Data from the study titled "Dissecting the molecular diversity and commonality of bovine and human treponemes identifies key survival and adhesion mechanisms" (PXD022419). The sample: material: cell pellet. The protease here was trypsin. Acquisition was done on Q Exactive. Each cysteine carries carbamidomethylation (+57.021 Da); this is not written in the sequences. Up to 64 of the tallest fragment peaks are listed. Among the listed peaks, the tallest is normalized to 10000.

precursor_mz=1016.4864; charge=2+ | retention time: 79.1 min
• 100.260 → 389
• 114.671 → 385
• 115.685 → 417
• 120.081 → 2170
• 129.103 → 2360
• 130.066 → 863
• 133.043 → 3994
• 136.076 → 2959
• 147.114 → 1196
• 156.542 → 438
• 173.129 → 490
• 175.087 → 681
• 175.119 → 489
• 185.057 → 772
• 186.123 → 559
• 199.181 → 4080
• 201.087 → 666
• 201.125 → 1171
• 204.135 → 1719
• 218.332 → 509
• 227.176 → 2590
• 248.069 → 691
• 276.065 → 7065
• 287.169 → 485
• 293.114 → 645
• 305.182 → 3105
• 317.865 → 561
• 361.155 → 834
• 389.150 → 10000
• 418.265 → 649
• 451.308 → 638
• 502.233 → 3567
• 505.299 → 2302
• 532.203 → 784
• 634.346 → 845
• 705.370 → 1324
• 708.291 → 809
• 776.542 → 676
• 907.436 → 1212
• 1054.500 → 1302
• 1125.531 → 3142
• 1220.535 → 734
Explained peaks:
* 120.081 = immonium F
* 129.103 = y1-H2O
* 133.043 = immonium C(cam)
* 136.076 = immonium Y
* 147.114 = y1
* 173.129 = SL-CO internal
* 186.123 = y2-H2O
* 199.181 = a2
* 201.087 = EA internal
* 201.125 = SL internal
* 204.135 = y2
* 227.176 = b2
* 248.069 = CD-CO internal
* 276.065 = CD internal
* 287.169 = y3-H2O
* 293.114 = YE internal
* 305.182 = y3
* 389.150 = LCD internal
* 418.265 = y4
* 502.233 = b4
* 505.299 = y5
* 634.346 = y6
* 705.370 = y7
* 907.436 = b7
* 1054.500 = y10
* 1125.531 = b9
What it could be: {"LLCDLYEAFSDAESLTGK": "high, 99%"}
PTMs: only the fixed ones
Molecular formula: C89H138N20O32S
Mass error: +3.7 ppm
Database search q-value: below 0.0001
From protein: Gamma-glutamyl phosphate reductase (proA, A0A0B7GY54)
Residues: 270-287
Observed mass: 2030.958 Da
Order taken from the database: C3-D4, L5-E7, S10-D11